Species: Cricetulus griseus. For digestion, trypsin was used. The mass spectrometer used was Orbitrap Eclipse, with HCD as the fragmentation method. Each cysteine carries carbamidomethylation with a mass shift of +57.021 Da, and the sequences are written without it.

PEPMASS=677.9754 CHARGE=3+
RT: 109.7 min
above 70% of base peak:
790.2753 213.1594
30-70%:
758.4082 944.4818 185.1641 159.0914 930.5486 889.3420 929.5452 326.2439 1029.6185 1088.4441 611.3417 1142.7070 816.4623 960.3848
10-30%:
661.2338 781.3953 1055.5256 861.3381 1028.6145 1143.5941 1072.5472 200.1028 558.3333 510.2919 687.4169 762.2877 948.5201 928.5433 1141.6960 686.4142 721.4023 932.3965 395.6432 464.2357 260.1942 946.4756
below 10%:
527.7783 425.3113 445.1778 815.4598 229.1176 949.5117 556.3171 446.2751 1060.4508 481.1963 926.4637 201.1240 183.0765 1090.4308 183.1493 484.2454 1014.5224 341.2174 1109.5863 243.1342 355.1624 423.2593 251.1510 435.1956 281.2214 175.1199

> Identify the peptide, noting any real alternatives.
{"GRDCGDEVAQWFTSYLK": "99%"}

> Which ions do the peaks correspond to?
imm. W	159.0914
int. AQ	200.1028
int. EV-CO	201.1240
int. EV	229.1176
y2	260.1942
b7^2	395.6432
y3	423.2593
b8^2	445.1778
y7-NH3^2	464.2357
y4	510.2919
y8-H2O^2	527.7783
y5	611.3417
b6	661.2338
y6	758.4082
a7	762.2877
b7	790.2753
b8	889.3420
y7	944.4818
b9	960.3848
y8-NH3	1055.5256
a10	1060.4508
y8	1072.5472
b10	1088.4441
y9	1143.5941
Probable second peptide in the scan: VLLVLELQGLQK [z=2] - b2 213.1594, b3 326.2439, b4 425.3113, y7 815.4598, y8 928.5433